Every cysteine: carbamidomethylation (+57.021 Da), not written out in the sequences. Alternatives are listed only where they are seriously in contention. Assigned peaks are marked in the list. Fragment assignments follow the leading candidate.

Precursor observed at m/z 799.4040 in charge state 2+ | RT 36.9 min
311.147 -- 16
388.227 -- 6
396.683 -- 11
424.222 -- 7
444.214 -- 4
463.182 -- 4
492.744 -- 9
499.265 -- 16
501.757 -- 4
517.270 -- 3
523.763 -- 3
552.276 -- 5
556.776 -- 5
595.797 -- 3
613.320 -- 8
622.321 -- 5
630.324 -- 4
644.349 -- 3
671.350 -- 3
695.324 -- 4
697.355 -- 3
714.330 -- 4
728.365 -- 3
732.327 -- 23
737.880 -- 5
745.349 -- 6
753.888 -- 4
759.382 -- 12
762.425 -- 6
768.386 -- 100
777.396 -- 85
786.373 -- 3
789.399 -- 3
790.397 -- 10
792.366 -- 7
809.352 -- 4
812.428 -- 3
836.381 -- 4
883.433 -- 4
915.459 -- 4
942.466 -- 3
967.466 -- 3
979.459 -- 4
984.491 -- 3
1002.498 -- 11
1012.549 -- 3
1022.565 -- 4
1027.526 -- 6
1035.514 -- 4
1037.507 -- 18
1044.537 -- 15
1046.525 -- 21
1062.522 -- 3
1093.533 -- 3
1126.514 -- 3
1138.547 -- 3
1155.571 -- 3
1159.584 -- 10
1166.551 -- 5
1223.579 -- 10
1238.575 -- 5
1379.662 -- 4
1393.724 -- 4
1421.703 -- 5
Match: unassigned
Measured neutral mass: 1596.793 Da

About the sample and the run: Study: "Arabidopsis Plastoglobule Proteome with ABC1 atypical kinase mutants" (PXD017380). Species: Arabidopsis thaliana. Sample details: strain: Col-0; time: 2.5 weeks growth; medium: soil, 16 hour photoperiod. The proteins underwent trypsin digestion. MS/MS acquired on Q Exactive.